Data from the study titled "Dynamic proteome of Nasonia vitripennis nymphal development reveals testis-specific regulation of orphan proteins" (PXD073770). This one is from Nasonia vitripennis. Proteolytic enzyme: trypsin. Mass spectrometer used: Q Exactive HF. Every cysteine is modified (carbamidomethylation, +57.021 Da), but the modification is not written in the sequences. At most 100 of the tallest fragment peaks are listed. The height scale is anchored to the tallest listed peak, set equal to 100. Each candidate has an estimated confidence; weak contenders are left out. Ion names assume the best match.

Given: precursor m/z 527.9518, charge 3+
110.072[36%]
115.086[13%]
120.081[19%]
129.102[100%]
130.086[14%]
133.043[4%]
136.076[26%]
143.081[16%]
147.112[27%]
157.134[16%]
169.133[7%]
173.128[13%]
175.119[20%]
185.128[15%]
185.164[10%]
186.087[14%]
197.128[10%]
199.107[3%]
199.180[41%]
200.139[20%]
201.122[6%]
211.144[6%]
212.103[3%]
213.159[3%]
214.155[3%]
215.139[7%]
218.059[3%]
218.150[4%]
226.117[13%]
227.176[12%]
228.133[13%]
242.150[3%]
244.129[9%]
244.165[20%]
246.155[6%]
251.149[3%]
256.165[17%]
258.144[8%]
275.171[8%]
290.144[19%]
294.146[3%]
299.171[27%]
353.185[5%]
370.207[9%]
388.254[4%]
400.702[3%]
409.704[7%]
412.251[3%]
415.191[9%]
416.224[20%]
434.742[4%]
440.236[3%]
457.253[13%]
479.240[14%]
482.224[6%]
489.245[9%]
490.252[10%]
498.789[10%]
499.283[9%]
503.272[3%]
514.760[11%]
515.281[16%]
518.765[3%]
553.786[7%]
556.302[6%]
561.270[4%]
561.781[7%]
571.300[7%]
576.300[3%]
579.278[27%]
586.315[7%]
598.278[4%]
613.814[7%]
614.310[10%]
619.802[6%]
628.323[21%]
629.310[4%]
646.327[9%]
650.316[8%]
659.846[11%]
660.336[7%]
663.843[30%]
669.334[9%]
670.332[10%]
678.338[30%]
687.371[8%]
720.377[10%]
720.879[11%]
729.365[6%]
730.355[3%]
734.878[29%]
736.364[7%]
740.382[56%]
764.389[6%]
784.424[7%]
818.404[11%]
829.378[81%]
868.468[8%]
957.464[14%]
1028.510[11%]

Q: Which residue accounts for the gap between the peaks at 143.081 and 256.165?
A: Measured gap 113.084 versus residue mass 113.084: a match to leucine or isoleucine (L/I).

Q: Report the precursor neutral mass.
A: M = (m/z − 1.00728) × 3 = 1580.834 Da.

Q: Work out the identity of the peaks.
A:
829.378	y7
663.843	y12++
299.171	internal LAN
628.323	y11++
175.119	y1
256.165	b3
143.081	b2
479.240	y8++
957.464	y8
115.086	a2
659.846	b13-H2O++
720.879	y13++ iso1
1028.510	y9
514.760	y9++
720.377	y13++
415.191	y7++
489.245	y4
370.207	internal ALAN
660.336	b13-NH3++
571.300	y10++
246.155	y2
412.251	internal LANL

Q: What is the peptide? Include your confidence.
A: AALANLAKPNENEAR (very high, 99%)

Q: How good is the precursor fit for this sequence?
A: Calculated m/z: 527.9496; error: +4.1 ppm.

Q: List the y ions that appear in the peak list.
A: y1, y2, y4, y7, y8, y9, y10, y11, y12 and y13.

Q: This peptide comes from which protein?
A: DNA topoisomerase (100117184, A0A7M7G757), residues 160 to 174.